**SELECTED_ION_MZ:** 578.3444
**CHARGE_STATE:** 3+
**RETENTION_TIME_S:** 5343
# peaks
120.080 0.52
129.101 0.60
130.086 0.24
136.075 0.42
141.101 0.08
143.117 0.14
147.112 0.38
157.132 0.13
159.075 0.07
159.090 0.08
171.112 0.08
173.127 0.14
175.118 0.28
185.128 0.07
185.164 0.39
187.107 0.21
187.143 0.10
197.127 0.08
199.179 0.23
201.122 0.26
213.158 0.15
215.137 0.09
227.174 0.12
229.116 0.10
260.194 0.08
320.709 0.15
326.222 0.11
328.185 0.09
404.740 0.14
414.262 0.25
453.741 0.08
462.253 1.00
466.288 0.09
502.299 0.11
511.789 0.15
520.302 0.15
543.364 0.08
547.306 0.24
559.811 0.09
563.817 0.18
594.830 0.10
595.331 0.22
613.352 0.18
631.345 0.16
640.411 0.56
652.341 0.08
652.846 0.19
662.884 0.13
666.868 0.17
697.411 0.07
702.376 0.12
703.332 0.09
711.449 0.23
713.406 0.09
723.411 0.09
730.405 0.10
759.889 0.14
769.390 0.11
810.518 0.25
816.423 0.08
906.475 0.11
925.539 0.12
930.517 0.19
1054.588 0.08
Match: RRGLPVEDVAPAALLR
How sure: 0.99
PTMs: none; Calculated monoisotopic mass: 1732.0108 Da; Mass error: +0.3 ppm; Neutral mass: 1732.011 Da
Ions assigned: 175.118 y1; 320.709 y6^2; 404.740 b7^2; 453.741 b8-17^2; 462.253 b8^2; 466.288 b4-17; 511.789 b9^2; 547.306 b10^2; 631.345 b12^2; 640.411 y6; 666.868 b13^2; 711.449 y7; 723.411 b14^2; 810.518 y8; 906.475 b8-17; 925.539 y9; 1054.588 y10

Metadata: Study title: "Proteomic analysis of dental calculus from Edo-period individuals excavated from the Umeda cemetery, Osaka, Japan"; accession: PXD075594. Palaeoproteomic analysis of dental calculus from premodern commoners buried in an urban cemetery, used to identify dietary proteins and assess the accessibility of food items. Calculus from each individual was extracted separately, and EDTA and pellet fractions were analysed by LC-MS/MS alongside bone collagen stable isotope analysis. Recorded for this sample: organism: Homo sapiens; material: dental calculus (archaeological). Protease: trypsin. Acquisition: HCD on Q Exactive Plus.